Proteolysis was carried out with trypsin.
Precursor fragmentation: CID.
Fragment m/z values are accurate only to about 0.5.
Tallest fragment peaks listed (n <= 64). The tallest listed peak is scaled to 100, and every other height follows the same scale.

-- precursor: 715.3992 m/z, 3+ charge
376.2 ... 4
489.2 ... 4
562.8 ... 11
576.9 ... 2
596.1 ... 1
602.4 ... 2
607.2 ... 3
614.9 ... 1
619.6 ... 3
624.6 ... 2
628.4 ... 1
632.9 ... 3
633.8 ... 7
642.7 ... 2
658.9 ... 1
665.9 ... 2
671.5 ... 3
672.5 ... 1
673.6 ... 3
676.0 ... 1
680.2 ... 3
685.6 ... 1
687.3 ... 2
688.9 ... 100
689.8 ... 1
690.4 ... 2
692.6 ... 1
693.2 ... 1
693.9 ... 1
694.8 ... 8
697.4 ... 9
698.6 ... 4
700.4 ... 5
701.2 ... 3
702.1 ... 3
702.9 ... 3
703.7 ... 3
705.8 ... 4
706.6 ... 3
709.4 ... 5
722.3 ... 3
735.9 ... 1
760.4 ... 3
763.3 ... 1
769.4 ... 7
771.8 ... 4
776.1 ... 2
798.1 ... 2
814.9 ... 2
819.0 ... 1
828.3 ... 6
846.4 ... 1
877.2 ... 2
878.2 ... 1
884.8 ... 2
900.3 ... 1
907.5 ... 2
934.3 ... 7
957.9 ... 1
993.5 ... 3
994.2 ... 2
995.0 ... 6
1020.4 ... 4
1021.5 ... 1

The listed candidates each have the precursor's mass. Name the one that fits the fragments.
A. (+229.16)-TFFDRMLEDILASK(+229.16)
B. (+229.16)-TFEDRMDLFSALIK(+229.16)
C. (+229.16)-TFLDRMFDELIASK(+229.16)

(B)
How many b and y ions match? 7 for A, 19 for B and 8 for C.

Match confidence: 0.99
Explained peaks: b7 2+ (562.8), y11 2+ (769.4), y9 2+ (633.8), b12 2+ (828.3), b11 2+ (771.8), y1 (376.2), y2 (489.2), b3 (607.2), y5 (760.4), b4 (722.3), y3 (602.4)